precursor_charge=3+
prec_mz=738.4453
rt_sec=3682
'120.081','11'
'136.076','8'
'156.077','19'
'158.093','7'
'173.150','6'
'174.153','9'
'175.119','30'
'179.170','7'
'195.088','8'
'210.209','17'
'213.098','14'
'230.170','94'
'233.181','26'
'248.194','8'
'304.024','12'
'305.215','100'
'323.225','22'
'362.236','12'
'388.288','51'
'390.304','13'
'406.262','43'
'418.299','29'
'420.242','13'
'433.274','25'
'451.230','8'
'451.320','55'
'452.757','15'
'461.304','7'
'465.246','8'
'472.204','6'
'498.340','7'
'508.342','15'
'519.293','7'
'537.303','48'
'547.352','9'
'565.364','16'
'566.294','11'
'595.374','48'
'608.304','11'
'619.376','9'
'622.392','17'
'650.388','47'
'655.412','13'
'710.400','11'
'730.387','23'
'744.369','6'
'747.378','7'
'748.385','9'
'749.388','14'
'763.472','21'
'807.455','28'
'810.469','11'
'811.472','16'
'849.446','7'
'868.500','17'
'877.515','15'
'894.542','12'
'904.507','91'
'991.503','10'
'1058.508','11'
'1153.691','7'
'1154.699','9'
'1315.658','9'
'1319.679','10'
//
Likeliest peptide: [TMTpro]-TMLINK[TMTpro]PPDSGK[TMTpro] (confident)
Mods: a TMTpro tag on the N-terminus, a TMTpro tag on K6 and a TMTpro tag on K12
Precursor mass error: +3.1 ppm
Matched intensity: 45%
Cleavages seen: 11 of 11
Protein: Phytanoyl-CoA dioxygenase, peroxisomal (Phyh, P57093)
Protein positions: 156-167
Protein's organism: Rattus norvegicus
Observed mass: 2212.314 Da
Stretches of unproven order: none
Matched peaks:
- 305.215: whole tag
- 406.262: b1
- 451.320: y1
- 452.757: y6^2+
- 508.342: y2
- 519.293: b2-H2O
- 537.303: b2
- 595.374: y3
- 622.392: a3
- 650.388: b3
- 655.412: b6^2+
- 710.400: y4
- 763.472: b4
- 807.455: y5
- 877.515: b5
- 904.507: y6

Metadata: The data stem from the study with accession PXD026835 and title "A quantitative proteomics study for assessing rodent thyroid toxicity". Sample origin: Rattus norvegicus. Conditions of this sample: strain: Wistar (RjHan:WI), male; material: liver; fraction: 1. Cleavage enzyme: trypsin. The instrument was Q Exactive HF, and the fragmentation method was HCD.